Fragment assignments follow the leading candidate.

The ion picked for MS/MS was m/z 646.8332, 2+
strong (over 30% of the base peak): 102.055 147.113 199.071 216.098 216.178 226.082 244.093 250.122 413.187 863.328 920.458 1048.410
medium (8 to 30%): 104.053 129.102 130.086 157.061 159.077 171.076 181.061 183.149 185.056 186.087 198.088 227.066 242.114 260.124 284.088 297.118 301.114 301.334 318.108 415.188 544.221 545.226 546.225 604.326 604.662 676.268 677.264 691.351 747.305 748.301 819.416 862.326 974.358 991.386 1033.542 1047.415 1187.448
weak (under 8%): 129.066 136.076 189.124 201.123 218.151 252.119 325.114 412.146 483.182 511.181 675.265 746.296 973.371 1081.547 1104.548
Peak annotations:
ion	m/z
y2 +VA	189.124
y6	691.351
y7 +Q	819.416
y8 +T	920.458
y9 +L	1033.542
b2 +TG	159.077
b3 +T	260.124
b10	1104.548
b3-18	242.114
imm(M)	104.053
Ranking:
1. TGTLTQNRMTVA 85%
2. another sequence or form 15%
Monoisotopic mass: 1291.6554 Da
Precursor error: -2.8 ppm
Share of listed intensity explained: 11%
Backbone bonds with an ion: 6 of 11
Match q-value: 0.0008
Specificity: one end was not made by the enzyme

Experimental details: Origin (species): Mus musculus. The sample: strain: C57BL/10J; extract: SDS lysate, MED FASP LysC and trypsin digest. Enzyme: trypsin. Tandem mass spectra were obtained on Q Exactive HF by means of HCD fragmentation.